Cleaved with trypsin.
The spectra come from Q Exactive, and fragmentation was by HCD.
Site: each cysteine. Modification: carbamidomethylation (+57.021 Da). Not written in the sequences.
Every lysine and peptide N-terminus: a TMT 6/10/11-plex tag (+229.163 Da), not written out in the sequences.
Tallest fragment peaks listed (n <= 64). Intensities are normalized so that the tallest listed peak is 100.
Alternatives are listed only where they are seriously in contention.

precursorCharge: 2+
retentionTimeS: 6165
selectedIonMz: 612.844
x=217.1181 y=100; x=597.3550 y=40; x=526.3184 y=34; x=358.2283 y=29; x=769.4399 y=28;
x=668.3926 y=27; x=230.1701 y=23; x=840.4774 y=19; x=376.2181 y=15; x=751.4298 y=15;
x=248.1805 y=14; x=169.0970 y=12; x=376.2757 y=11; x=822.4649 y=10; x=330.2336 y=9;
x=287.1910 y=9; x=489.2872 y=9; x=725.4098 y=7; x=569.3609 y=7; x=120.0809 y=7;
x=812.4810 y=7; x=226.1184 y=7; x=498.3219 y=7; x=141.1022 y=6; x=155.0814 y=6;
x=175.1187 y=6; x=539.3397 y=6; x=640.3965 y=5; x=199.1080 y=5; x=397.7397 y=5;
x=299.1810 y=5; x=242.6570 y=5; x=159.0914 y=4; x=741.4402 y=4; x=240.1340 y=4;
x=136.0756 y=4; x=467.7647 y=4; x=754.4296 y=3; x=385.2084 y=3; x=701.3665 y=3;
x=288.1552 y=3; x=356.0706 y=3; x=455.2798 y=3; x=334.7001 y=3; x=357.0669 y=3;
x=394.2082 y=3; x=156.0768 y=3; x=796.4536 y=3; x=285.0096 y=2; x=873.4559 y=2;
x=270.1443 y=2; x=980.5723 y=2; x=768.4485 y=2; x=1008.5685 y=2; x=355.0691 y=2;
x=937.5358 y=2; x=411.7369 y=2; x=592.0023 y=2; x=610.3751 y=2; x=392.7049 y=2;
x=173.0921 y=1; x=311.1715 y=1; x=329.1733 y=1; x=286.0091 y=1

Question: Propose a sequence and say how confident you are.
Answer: GAPAAATAPAPT
Match confidence: 99%
Lower-ranked matches: none

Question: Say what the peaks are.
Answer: int. AP-CO 141.1022; int. AT-H2O 155.0814; int. AP 169.0970; int. AT 173.0921; y2-H2O 199.1080; y2 217.1181; whole tag 230.1701; int. APA 240.1340; y3-H2O 270.1443; b1 287.1910; y3 288.1552; int. APAA 311.1715; a2 330.2336; b2 358.2283; y4 385.2084; b3 455.2798; a4 498.3219; b4 526.3184; a5 569.3609; b5 597.3550; a6 640.3965; b6 668.3926; a7 741.4402; b7-H2O 751.4298; b7 769.4399; a8 812.4810; b8-H2O 822.4649; b8 840.4774; b9 937.5358; a10 980.5723; b10 1008.5685